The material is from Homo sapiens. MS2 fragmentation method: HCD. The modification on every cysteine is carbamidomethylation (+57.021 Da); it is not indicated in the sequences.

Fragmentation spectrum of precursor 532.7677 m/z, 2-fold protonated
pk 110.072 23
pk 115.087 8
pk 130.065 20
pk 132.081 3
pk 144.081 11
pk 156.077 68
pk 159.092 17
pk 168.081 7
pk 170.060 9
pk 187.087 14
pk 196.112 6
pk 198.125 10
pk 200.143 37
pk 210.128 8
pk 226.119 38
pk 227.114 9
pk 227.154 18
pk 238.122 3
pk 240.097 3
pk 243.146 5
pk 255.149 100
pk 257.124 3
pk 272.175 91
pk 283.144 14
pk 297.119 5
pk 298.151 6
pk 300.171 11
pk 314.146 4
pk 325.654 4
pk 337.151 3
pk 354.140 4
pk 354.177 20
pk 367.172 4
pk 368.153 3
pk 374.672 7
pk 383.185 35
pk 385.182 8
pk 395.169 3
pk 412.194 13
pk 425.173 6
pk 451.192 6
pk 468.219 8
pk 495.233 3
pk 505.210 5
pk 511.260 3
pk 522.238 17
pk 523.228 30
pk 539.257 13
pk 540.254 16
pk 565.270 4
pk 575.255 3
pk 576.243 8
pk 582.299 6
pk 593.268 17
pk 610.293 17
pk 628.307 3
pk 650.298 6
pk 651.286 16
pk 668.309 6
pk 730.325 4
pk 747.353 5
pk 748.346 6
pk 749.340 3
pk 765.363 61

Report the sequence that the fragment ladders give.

The precursor sits at m/z 532.7677 with charge 2+, so the neutral mass is 1063.521 Da.

y series read C-terminus first; origin at water plus a proton (19.018):
y1 156.077: +137.059 = H
y2 227.114: +71.037 = A
y3 298.151: +71.037 = A
y4 412.194: +114.043 = N
y5 540.254: +128.060 = Q
y6 668.309: +128.055 = Q
y7 765.363: +97.054 = P
Intact peptide (MH+) less the final y ion: 299.17 = a gap (could be L/I + W, in either order)

Together the steps give [299.17]PQQNAAH, with each open stretch written as its mass.

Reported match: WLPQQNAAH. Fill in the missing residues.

299.17 = WL (calculated 299.163)
Whole peptide: calculated 1063.520 Da, measured 1063.521.

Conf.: very strong
Peaks accounted for:
ion	m/z
a_2	272.175
y_1	156.077
y_7	765.363
int(PQ)	226.119
y_7^2	383.185
y_5-NH3	523.228
imm(H)	110.072
int(PQQ)	354.177
int(PQQNAA)	610.293
imm(W)	159.092
y_5	540.254
y_6-NH3	651.286
y_4	412.194
int(PQQNA)	539.257
b_2	300.171
int(PQ-CO)	198.125
y_2	227.114
int(QNAA)	385.182
int(PQQN)	468.219
y_7-NH3^2	374.672
y_6	668.309
y_3	298.151
int(QNA)	314.146
y_4-NH3	395.169
int(QQ)	257.124